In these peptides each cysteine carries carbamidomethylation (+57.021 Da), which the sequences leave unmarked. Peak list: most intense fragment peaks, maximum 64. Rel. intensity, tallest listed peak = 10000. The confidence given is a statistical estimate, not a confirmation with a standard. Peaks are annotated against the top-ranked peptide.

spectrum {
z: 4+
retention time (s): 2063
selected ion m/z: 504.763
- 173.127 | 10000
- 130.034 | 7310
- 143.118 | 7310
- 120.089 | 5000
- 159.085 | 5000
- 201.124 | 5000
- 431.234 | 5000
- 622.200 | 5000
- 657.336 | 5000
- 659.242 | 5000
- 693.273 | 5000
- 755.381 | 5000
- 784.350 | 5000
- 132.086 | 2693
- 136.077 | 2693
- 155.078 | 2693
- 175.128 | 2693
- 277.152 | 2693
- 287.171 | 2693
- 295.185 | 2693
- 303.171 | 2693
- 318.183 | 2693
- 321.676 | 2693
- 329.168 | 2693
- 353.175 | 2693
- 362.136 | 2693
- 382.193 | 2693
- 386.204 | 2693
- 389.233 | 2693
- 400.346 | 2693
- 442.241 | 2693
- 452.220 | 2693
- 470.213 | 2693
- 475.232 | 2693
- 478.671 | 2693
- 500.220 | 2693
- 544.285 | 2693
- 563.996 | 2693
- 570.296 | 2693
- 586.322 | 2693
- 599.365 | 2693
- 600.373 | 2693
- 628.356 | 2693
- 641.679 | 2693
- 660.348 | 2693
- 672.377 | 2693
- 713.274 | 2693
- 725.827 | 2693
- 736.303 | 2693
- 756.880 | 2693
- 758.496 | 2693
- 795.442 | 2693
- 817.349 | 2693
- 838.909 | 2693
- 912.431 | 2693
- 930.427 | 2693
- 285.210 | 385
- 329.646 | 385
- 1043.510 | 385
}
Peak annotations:
* 303.171 = y3
* 442.241 = b4
* 570.296 = b5
* 657.336 = b6
* 329.168 = b6²⁺
* 930.427 = b8
* 1043.510 = b9
* 386.204 = y4-H2O
* 544.285 = y6-H2O
* 321.676 = y7-NH3²⁺
* 755.381 = y8-H2O
* 912.431 = b8-H2O
* 201.124 = a2
Best match: LDRGQSWSLTVNPGTTGAR
Estimated confidence: highly likely
Modifications: none; Molecular formula: C85H138N28O29; Share of listed intensity explained: 21%; Neutral mass: 2015.023 Da

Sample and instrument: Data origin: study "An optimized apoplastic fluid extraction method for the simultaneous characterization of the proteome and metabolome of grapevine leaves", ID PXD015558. Source species: Vitis vinifera. Experimental condition: material: leaf apoplastic fluid; extract: apoplastic proteins, methanol/ammonium acetate precipitated, in-gel trypsin digest. The peptides result from digestion with trypsin. What were the spectra measured on? TripleTOF 6600.